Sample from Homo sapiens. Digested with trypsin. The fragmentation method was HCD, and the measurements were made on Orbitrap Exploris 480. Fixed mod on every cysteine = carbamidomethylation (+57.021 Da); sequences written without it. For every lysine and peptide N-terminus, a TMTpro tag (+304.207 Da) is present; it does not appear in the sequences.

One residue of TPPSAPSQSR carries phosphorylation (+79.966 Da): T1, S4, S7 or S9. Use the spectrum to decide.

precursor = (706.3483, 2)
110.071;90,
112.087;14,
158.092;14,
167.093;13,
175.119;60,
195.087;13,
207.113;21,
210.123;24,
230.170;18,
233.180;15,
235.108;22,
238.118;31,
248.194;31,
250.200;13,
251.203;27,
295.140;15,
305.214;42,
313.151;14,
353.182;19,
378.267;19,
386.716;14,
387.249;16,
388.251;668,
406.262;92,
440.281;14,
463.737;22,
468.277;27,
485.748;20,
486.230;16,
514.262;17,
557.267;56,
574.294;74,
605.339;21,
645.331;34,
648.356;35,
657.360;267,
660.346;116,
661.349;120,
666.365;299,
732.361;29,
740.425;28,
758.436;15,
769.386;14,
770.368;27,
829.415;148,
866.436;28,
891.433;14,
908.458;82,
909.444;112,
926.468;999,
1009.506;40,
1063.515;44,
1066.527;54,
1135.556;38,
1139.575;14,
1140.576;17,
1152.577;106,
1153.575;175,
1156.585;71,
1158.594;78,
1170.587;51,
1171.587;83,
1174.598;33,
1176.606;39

The site that agrees with y7 at 732.361, y8 at 829.415 and y9 at 926.468 is T1 and not S4. When tested against y5 at 574.294, y8 at 829.415 and y9 at 926.468, the placement at T1 holds and the placement at S7 does not. The ions y5 at 574.294, y8 at 829.415 and y9 at 926.468 fit T1 and not S9. T(+79.97)PPSAPSQSR, with T1 as the site.

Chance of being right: 99%
Labelled peaks:
926.468,y9
657.360,precursor-H3PO4++
829.415,y8
909.444,y9-NH3
908.458,y9-H2O
574.294,y5
175.119,y1
557.267,y5-NH3
305.214,whole tag
645.331,y6
732.361,y7
740.425,b5-H3PO4
463.737,y9++
353.182,PPSA internal
486.230,b1
295.140,PSQ-H2O internal
158.092,y1-NH3
313.151,PSQ internal
112.087,imm. R-NH3